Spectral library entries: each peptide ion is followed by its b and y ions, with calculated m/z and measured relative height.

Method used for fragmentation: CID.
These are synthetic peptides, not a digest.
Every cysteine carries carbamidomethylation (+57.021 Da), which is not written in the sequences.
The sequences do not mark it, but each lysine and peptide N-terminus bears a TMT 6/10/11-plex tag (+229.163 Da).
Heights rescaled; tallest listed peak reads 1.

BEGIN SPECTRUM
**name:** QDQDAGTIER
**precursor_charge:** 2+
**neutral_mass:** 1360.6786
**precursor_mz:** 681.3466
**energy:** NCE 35
MZ=1187.574|INT=0.220 (b9);
MZ=1058.532|INT=0.060 (b8);
MZ=1004.464|INT=0.130 (y9);
MZ=945.448|INT=0.090 (b7);
MZ=889.437|INT=0.360 (y8);
MZ=844.400|INT=0.040 (b6);
MZ=787.378|INT=0.070 (b5);
MZ=761.379|INT=0.040 (y7);
MZ=716.341|INT=0.900 (b4);
MZ=646.352|INT=1.000 (y6);
MZ=601.314|INT=0.040 (b3);
MZ=575.315|INT=0.050 (y5);
MZ=518.293|INT=0.010 (y4);
MZ=473.256|INT=0.580 (b2);
MZ=417.246|INT=0.010 (y3);
MZ=358.229|INT=0.070 (b1);
MZ=304.162|INT=0.010 (y2)
END SPECTRUM

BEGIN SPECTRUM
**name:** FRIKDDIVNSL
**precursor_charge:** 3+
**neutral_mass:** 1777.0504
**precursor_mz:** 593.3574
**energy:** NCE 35
MZ=823.985|INT=0.139 (b10^2);
MZ=780.469|INT=0.506 (b9^2);
MZ=775.383|INT=0.038 (y7);
MZ=723.448|INT=0.354 (b8^2);
MZ=701.417|INT=0.051 (y10^2);
MZ=673.913|INT=0.139 (b7^2);
MZ=660.356|INT=0.025 (y6);
MZ=646.424|INT=0.013 (b3);
MZ=617.371|INT=1.000 (b6^2);
MZ=566.824|INT=0.013 (y8^2);
MZ=559.858|INT=0.582 (b5^2);
MZ=545.329|INT=0.076 (y5);
MZ=502.344|INT=0.051 (b4^2);
MZ=432.245|INT=0.025 (y4);
MZ=333.177|INT=0.051 (y3);
MZ=267.173|INT=0.025 (b2^2);
MZ=219.134|INT=0.051 (y2)
END SPECTRUM

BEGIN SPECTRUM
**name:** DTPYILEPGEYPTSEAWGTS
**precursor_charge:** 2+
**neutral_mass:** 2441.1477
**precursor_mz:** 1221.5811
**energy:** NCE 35
MZ=1992.964|INT=0.020 (b16);
MZ=1921.927|INT=0.020 (b15);
MZ=1736.801|INT=0.030 (y16);
MZ=1623.717|INT=0.050 (y15);
MZ=1510.633|INT=0.140 (y14);
MZ=1507.752|INT=0.140 (b11);
MZ=1381.591|INT=0.770 (y13);
MZ=1344.688|INT=0.140 (b10);
MZ=1098.474|INT=0.120 (y10);
MZ=1061.572|INT=1.000 (b7);
MZ=935.411|INT=0.100 (y9);
MZ=932.529|INT=0.240 (b6);
MZ=819.445|INT=0.080 (b5);
MZ=706.361|INT=0.060 (b4);
MZ=446.245|INT=0.010 (b2)
END SPECTRUM

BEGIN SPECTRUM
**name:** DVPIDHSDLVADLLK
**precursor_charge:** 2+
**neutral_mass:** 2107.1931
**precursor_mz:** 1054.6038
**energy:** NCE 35
MZ=1764.010|INT=0.096 (y14);
MZ=1732.932|INT=0.085 (b14);
MZ=1664.942|INT=0.351 (y13);
MZ=1619.848|INT=0.043 (b13);
MZ=1567.889|INT=0.021 (y12);
MZ=1506.764|INT=0.234 (b12);
MZ=1454.805|INT=0.085 (y11);
MZ=1391.737|INT=0.032 (b11);
MZ=1339.778|INT=0.830 (y10);
MZ=1320.700|INT=0.106 (b10);
MZ=1221.631|INT=0.053 (b9);
MZ=1202.719|INT=0.128 (y9);
MZ=1115.687|INT=0.074 (y8);
MZ=1108.547|INT=0.192 (b8);
MZ=1000.660|INT=1.000 (y7);
MZ=993.520|INT=0.032 (b7);
MZ=906.488|INT=0.064 (b6);
MZ=887.576|INT=0.074 (y6);
MZ=882.509|INT=0.309 (y14^2);
MZ=866.970|INT=0.021 (b14^2);
MZ=832.975|INT=0.074 (y13^2);
MZ=810.428|INT=0.032 (b13^2);
MZ=788.508|INT=0.160 (y5);
MZ=769.429|INT=0.745 (b5);
MZ=753.885|INT=0.064 (b12^2);
MZ=717.471|INT=0.074 (y4);
MZ=670.393|INT=0.021 (y10^2);
MZ=660.854|INT=0.011 (b10^2);
MZ=654.402|INT=0.053 (b4);
MZ=602.444|INT=0.383 (y3);
MZ=601.863|INT=0.021 (y9^2);
MZ=554.777|INT=0.011 (b8^2);
MZ=541.318|INT=0.021 (b3);
MZ=489.360|INT=0.149 (y2);
MZ=444.266|INT=0.202 (b2);
MZ=376.276|INT=0.181 (y1);
MZ=345.197|INT=0.181 (b1)
END SPECTRUM

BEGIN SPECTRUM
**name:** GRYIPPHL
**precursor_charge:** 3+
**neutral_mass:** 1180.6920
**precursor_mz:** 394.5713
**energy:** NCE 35
MZ=525.806|INT=0.450 (b7^2);
MZ=463.266|INT=0.040 (y4);
MZ=457.276|INT=1.000 (b6^2);
MZ=448.261|INT=0.020 (y7^2);
MZ=443.293|INT=0.070 (b2);
MZ=408.750|INT=0.180 (b5^2);
MZ=370.211|INT=0.010 (y6^2);
MZ=366.214|INT=0.080 (y3);
MZ=360.224|INT=0.640 (b4^2);
MZ=303.682|INT=0.020 (b3^2);
MZ=269.161|INT=0.030 (y2);
MZ=222.150|INT=0.030 (b2^2);
MZ=132.102|INT=0.030 (y1)
END SPECTRUM